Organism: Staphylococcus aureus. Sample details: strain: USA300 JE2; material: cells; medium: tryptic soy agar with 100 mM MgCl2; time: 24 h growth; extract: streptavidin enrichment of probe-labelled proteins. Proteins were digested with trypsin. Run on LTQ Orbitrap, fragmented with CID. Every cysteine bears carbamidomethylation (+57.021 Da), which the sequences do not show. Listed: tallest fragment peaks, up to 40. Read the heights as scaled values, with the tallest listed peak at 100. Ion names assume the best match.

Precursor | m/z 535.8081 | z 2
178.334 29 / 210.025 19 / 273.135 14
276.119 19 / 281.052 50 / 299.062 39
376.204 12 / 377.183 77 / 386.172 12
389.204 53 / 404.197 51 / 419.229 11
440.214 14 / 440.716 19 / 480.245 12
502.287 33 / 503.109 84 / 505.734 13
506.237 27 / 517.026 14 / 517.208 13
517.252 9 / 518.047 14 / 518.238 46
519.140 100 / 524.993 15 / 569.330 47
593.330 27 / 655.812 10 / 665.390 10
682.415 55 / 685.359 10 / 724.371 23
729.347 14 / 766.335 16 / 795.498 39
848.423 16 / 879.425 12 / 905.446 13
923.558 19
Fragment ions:
| m/z | ion |
|---|---|
| 276.119 | y3 |
| 389.204 | y4 |
| 502.287 | y5 |
| 569.330 | b5 |
| 682.415 | b6 |
| 795.498 | b7 |
| 923.558 | b9 |
| 665.390 | b6-NH3 |
Proposed peptide: LIDNIIIGAE
Match probability: 0.90
Close rivals: none found
Formula: C48H83N11O16 | Precursor mass error: -0.3 ppm | Matched intensity: 25% | Backbone bonds with an ion: 4 of 9 | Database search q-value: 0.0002 | Source protein: Pantothenate synthetase (panC, P65658) | Protein positions: 274-283 | Protein's organism: Staphylococcus aureus | Precursor neutral mass: 1069.602 Da | Order not fixed by the main ion series: L1-I5, G8-A9